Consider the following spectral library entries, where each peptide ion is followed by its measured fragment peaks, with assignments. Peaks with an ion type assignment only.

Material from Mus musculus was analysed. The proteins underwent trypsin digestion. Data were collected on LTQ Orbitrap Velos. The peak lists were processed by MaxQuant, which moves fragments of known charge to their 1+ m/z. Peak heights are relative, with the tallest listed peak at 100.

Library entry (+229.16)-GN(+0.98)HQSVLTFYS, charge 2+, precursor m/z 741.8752
moz 101.07 | height 15 | annotation imm. Q
moz 110.07 | height 4 | annotation imm. H
moz 120.08 | height 29 | annotation imm. F
moz 136.08 | height 50 | annotation imm. Y
moz 159.11 | height 3 | annotation int. SV-CO
moz 187.11 | height 2 | annotation int. SV
moz 197.13 | height 5 | annotation int. LT-H2O
moz 198.09 | height 3 | annotation int. QS-H2O
moz 215.14 | height 4 | annotation int. LT
moz 216.10 | height 4 | annotation int. QS
moz 221.13 | height 12 | annotation int. TF-CO
moz 230.17 | height 15 | annotation tag ion
moz 249.12 | height 6 | annotation int. TF
moz 269.11 | height 12 | annotation y2
moz 283.14 | height 15 | annotation int. FY-CO
moz 311.14 | height 2 | annotation int. FY
moz 402.22 | height 23 | annotation b2
moz 511.29 | height 8 | annotation a3
moz 534.29 | height 2 | annotation b8(2+)
moz 539.28 | height 46 | annotation b3
moz 639.34 | height 13 | annotation a4
moz 667.34 | height 62 | annotation b4
moz 726.37 | height 13 | annotation a5
moz 736.36 | height 65 | annotation b5-H2O
moz 754.37 | height 100 | annotation b5
moz 825.44 | height 33 | annotation a6
moz 835.43 | height 37 | annotation b6-H2O
moz 853.44 | height 36 | annotation b6
moz 966.52 | height 9 | annotation b7
moz 1049.56 | height 24 | annotation b8-H2O
Est. probability: 0.95

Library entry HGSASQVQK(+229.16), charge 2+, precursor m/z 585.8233
moz 110.07 | height 100 | annotation imm. H
moz 167.09 | height 10 | annotation a2
moz 195.09 | height 46 | annotation b2
moz 230.17 | height 19 | annotation tag ion
moz 282.12 | height 15 | annotation b3
moz 353.16 | height 8 | annotation b4
moz 376.28 | height 21 | annotation y1
moz 504.34 | height 26 | annotation y2
moz 568.25 | height 5 | annotation b6
moz 603.40 | height 18 | annotation y3
moz 731.47 | height 8 | annotation y4
moz 818.50 | height 14 | annotation y5
moz 889.53 | height 8 | annotation y6
moz 976.56 | height 12 | annotation y7
moz 1033.58 | height 25 | annotation y8
Est. probability: 0.99

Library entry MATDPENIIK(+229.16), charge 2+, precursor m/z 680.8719
moz 102.06 | height 8 | annotation imm. E
moz 104.05 | height 22 | annotation imm. M
moz 155.08 | height 6 | annotation int. AT-H2O
moz 173.09 | height 3 | annotation int. AT
moz 175.09 | height 57 | annotation a2
moz 185.09 | height 6 | annotation int. DP-CO
moz 199.07 | height 3 | annotation int. TD-H2O
moz 199.11 | height 23 | annotation int. PE-CO
moz 200.14 | height 7 | annotation int. NI-CO
moz 203.09 | height 40 | annotation b2
moz 213.09 | height 5 | annotation int. DP
moz 217.08 | height 5 | annotation int. TD
moz 226.08 | height 3 | annotation int. EN-H2O
moz 227.10 | height 33 | annotation int. PE
moz 228.13 | height 3 | annotation int. NI
moz 230.17 | height 36 | annotation tag ion
moz 244.09 | height 6 | annotation int. EN
moz 270.11 | height 9 | annotation int. ATD-H2O
moz 286.12 | height 7 | annotation b3-H2O
moz 288.12 | height 6 | annotation int. ATD
moz 304.13 | height 9 | annotation b3
moz 341.15 | height 45 | annotation int. PEN
moz 342.13 | height 8 | annotation int. DPE
moz 376.28 | height 81 | annotation y1
moz 401.15 | height 4 | annotation b4-H2O
moz 419.16 | height 7 | annotation b4
moz 454.23 | height 14 | annotation int. PENI
moz 456.17 | height 4 | annotation int. DPEN
moz 463.28 | height 3 | annotation y6-NH3(2+)
moz 471.79 | height 3 | annotation y6(2+)
moz 489.36 | height 100 | annotation y2
moz 602.44 | height 29 | annotation y3
moz 716.49 | height 38 | annotation y4
moz 827.52 | height 6 | annotation y5-H2O
moz 828.51 | height 3 | annotation y5-NH3
moz 845.53 | height 15 | annotation y5
moz 925.56 | height 3 | annotation y6-NH3
moz 942.59 | height 37 | annotation y6
moz 1057.62 | height 4 | annotation y7
Est. probability: 0.99

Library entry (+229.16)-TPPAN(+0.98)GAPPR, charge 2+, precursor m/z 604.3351
moz 112.09 | height 2 | annotation imm. R-NH3
moz 141.10 | height 3 | annotation int. PA-CO
moz 169.10 | height 4 | annotation int. PA
moz 175.12 | height 11 | annotation y1
moz 226.12 | height 2 | annotation int. GAP
moz 230.17 | height 73 | annotation tag ion
moz 255.15 | height 13 | annotation y2-NH3
moz 272.17 | height 3 | annotation y2
moz 284.12 | height 3 | annotation int. PAN(+0.98)
moz 303.22 | height 38 | annotation a1
moz 331.22 | height 47 | annotation b1
moz 341.15 | height 2 | annotation int. PAN(+0.98)G
moz 352.20 | height 40 | annotation y3-NH3
moz 369.23 | height 17 | annotation y3
moz 381.18 | height 14 | annotation int. PPAN(+0.98)
moz 428.28 | height 2 | annotation b2
moz 438.20 | height 4 | annotation int. PPAN(+0.98)G
moz 440.27 | height 2 | annotation y4
moz 497.28 | height 100 | annotation y5
moz 509.24 | height 13 | annotation int. PPAN(+0.98)GA
moz 596.36 | height 3 | annotation b4
moz 612.31 | height 19 | annotation y6
moz 683.35 | height 7 | annotation y7
moz 711.39 | height 15 | annotation b5
moz 768.42 | height 7 | annotation b6
moz 780.40 | height 19 | annotation y8
moz 811.46 | height 10 | annotation a7
moz 839.45 | height 13 | annotation b7
moz 860.43 | height 7 | annotation y9-NH3
moz 877.46 | height 59 | annotation y9
Est. probability: 0.99